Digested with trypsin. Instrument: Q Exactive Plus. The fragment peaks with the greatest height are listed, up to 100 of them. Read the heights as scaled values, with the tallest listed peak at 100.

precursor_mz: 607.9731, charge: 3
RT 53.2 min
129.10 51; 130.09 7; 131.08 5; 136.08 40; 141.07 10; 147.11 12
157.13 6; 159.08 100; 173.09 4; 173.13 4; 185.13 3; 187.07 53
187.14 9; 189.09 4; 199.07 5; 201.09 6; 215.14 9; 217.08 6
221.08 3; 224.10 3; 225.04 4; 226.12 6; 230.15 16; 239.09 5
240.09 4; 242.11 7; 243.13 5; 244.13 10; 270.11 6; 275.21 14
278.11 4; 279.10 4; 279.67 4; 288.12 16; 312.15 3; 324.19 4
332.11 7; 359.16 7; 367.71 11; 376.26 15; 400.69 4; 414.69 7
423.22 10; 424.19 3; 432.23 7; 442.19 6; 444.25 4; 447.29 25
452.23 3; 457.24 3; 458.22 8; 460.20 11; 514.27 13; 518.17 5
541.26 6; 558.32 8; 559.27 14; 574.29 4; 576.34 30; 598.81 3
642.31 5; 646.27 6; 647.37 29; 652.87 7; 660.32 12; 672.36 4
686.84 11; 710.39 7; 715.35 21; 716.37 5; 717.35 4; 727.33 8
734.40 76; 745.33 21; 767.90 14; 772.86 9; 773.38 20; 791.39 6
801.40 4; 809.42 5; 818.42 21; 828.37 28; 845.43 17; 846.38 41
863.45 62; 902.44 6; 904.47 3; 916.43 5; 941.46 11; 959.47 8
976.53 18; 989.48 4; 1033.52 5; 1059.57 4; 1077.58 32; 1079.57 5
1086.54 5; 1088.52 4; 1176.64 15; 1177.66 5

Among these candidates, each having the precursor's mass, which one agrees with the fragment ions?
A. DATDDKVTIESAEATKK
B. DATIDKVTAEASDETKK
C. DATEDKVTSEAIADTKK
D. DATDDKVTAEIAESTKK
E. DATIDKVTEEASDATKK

Choose A, DATDDKVTIESAEATKK. b and y ions that find a matching peak: 26 for A, 7 for B, 7 for C, 16 for D and 8 for E.

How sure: 0.99
Fragment annotation: a2 at 159.08 | y7 at 734.40 | y8 at 863.45 | b2 at 187.07 | y1-H2O at 129.10 | b8 at 846.38 | y10 at 1077.58 | y5 at 576.34 | y6 at 647.37 | b8-H2O at 828.37 | y4 at 447.29 | y15++ at 818.42 | b7 at 745.33 | y9 at 976.53 | y8-H2O at 845.43 | internal-TK at 230.15 | b3 at 288.12 | y3 at 376.26 | y11 at 1176.64 | y2 at 275.21 | y14++ at 767.90 | y1 at 147.11 | y7++ at 367.71 | b9-H2O at 941.46 | internal-TDDK at 460.20 | y8-H2O++ at 423.22 | internal-DK at 244.13 | internal-TI at 215.14 | internal-TI-CO at 187.14 | b9 at 959.47 | b7-H2O at 727.33 | internal-DDKV at 458.22 | y5-H2O at 558.32 | y13++ at 710.39 | internal-DDK at 359.16 | y1-NH3 at 130.09 | y12++ at 652.87 | internal-TDD at 332.11 | y8++ at 432.23 | b8-H2O++ at 414.69 | b3-H2O at 270.11 | b6 at 646.27 | internal-TD at 217.08 | internal-AE at 201.09 | internal-IE at 243.13 | b5 at 518.17 | y15-H2O++ at 809.42 | internal-TD-H2O at 199.07 | y10-H2O at 1059.57 | y6++ at 324.19 | y5-H2O++ at 279.67 | internal-DKVT at 444.25 | b10 at 1088.52 | internal-AT at 173.09 | internal-TD-CO at 189.09